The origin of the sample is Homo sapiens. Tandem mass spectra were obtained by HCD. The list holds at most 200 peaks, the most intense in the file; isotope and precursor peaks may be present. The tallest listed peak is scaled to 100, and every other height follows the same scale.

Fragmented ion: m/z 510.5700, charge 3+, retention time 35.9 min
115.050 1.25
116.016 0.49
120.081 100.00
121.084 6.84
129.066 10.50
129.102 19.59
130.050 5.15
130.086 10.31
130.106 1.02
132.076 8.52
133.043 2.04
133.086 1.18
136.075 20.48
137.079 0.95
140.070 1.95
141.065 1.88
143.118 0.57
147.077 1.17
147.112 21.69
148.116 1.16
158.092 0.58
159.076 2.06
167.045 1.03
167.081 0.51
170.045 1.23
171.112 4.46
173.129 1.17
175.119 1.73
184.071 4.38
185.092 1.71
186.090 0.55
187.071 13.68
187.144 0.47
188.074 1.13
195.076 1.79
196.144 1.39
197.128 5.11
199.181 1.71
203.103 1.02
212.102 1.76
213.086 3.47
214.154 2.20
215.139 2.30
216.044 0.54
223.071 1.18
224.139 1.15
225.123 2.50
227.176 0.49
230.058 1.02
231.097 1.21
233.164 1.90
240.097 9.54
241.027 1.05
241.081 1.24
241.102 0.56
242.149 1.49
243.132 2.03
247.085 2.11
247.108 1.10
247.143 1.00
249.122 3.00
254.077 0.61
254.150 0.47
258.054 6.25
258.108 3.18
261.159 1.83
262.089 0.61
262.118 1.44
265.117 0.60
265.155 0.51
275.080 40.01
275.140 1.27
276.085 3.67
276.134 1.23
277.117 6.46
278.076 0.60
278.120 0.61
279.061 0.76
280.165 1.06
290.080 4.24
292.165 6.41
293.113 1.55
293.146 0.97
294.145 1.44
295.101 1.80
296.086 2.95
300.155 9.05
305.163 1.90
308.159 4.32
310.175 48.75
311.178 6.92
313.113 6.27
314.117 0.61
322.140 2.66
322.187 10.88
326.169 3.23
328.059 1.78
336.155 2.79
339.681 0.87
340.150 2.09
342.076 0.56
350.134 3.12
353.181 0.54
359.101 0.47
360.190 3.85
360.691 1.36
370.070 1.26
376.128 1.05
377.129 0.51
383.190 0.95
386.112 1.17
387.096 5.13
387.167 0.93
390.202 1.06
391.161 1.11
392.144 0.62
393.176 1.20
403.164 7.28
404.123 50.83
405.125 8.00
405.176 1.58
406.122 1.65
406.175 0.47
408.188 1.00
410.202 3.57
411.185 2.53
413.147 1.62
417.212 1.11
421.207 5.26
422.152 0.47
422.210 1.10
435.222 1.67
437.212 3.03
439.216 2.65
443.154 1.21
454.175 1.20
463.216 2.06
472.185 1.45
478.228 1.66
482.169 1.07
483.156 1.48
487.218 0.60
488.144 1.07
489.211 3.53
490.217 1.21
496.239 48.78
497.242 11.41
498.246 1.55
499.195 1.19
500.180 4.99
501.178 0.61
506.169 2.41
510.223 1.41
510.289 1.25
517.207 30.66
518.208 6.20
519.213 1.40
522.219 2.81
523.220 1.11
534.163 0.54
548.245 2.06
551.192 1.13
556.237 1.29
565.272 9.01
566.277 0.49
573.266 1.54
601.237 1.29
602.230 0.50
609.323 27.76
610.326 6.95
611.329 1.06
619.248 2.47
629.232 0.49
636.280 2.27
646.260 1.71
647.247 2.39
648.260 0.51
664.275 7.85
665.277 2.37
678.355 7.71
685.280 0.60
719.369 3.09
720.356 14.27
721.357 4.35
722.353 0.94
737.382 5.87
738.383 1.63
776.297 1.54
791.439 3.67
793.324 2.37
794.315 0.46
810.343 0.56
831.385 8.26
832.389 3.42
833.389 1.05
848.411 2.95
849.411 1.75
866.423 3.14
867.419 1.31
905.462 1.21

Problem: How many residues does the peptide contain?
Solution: 12 residues long.

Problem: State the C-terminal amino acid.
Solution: Lysine, i.e. K.

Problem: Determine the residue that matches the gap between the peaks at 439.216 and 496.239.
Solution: The match is glycine (G): gap 57.023, residue mass 57.021.

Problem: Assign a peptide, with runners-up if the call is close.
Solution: NC(cam)ELFEQLGEYK, probability 99%

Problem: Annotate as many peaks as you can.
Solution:
120.08 imm. F
121.08 imm. F 13C
129.10 y1-H2O
130.09 y1-NH3
130.11 y1-H2O 13C
133.04 imm. C(cam)
136.08 imm. Y
137.08 imm. Y 13C
143.12 int. LG-CO
147.08 y2-NH3(2+)
147.11 y1
148.12 y1 13C
159.08 int. GE-CO
171.11 int. LG
187.07 int. GE
188.07 int. GE 13C
214.15 int. QL-CO
215.14 int. EL-CO
225.12 int. EL-H2O
233.16 int. LF-CO
240.10 int. EQ-H2O
241.10 int. EQ-H2O 13C
242.15 int. QL
243.13 int. EL
247.09 a2
249.12 int. FE-CO
258.05 b2-NH3
258.11 int. EQ
261.16 int. LF
265.12 int. EY-CO
275.08 b2
276.09 b2 13C
277.12 int. FE
278.12 int. FE 13C
290.08 int. C(cam)E
292.17 y2-H2O
293.11 int. EY
293.15 y2-NH3
300.16 int. LGE
305.16 y5(2+)
310.18 y2
311.18 y2 13C
350.13 int. GEY
360.19 y6-H2O(2+)
360.69 y6-H2O(2+) 13C
376.13 a3
377.13 a3 13C
386.11 b3-H2O
387.10 b3-NH3
387.17 int. FEQ-H2O
390.20 int. ELF
403.16 int. C(cam)EL
404.12 b3
405.13 b3 13C
405.18 int. FEQ
421.21 y3-H2O
422.21 y3-H2O 13C
439.22 y3
463.22 int. LGEY
478.23 y4-H2O
489.21 a4
490.22 a4 13C
496.24 y4
497.24 y4 13C
498.25 y4 13C2
499.20 b4-H2O
500.18 b4-NH3
517.21 b4
518.21 b4 13C
519.21 b4 13C2
609.32 y5
610.33 y5 13C
611.33 y5 13C2
636.28 a5
646.26 b5-H2O
647.25 b5-NH3
664.28 b5
665.28 b5 13C
719.37 y6-H2O
720.36 y6-NH3
721.36 y6-NH3 13C
737.38 y6
738.38 y6 13C
776.30 b6-NH3
793.32 b6
848.41 y7-H2O
849.41 y7-H2O 13C
866.42 y7
867.42 y7 13C

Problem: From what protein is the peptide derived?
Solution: Albumin (ALB, P02768), residues 415 to 426.

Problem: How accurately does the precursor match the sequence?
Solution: Using the theoretical m/z of 510.5695, one obtains an error of +0.9 ppm.

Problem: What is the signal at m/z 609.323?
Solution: The ion y5 gives the peak at m/z 609.323; it corresponds to the last 5 residues (LGEYK), charge 1+.

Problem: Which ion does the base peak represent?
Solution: The annotation at m/z 120.081 is imm. F, which stands for the immonium ion of phenylalanine.